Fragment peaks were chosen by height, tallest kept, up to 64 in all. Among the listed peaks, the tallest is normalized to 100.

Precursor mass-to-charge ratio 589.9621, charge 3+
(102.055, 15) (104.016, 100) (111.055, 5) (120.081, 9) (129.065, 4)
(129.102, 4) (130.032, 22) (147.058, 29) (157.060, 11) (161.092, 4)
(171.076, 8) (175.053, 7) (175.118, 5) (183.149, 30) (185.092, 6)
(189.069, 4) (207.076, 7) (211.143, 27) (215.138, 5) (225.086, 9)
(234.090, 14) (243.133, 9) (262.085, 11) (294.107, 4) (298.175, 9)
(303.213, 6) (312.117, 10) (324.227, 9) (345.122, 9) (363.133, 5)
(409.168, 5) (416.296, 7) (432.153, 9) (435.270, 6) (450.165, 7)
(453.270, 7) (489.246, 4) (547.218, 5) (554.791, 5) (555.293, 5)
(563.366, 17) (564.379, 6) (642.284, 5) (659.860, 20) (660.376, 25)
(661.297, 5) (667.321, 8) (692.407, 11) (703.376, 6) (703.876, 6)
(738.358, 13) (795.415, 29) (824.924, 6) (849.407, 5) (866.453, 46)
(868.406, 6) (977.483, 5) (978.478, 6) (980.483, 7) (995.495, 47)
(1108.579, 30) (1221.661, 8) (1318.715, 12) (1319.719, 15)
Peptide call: C(pam)STSPLLEACEFLRK (0.75)
Peak identities: 102.06 (immonium E), 120.08 (immonium F), 129.10 (y1-H2O), 147.06 (a1), 175.05 (internal AC), 183.15 (internal PL-CO), 185.09 (internal SP), 211.14 (internal PL), 215.14 (internal LE-CO), 234.09 (a2), 243.13 (internal LE), 262.09 (b2), 298.18 (internal SPL), 303.21 (y2), 324.23 (internal PLL), 345.12 (b3-H2O), 363.13 (b3), 416.30 (y3), 432.15 (b4-H2O), 450.17 (b4), 453.27 (internal PLLE), 489.25 (y8-H2O++), 547.22 (b5), 554.79 (y9++), 555.29 (y9++ M+1), 563.37 (y4), 642.28 (b6-H2O), 659.86 (y11++), 692.41 (y5), 703.38 (y12++), 703.88 (y12++ M+1), 795.42 (y6), 866.45 (y7), 977.48 (y8-H2O), 995.50 (y8), 1108.58 (y9), 1221.66 (y10), 1318.72 (y11), 1319.72 (y11 M+1)

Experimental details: The study's record names Mycobacterium tuberculosis and Homo sapiens. Sample conditions: extract: FASP tryptic digest. Cleaved with trypsin. Peptides were fragmented with HCD and the spectra were recorded on Q Exactive.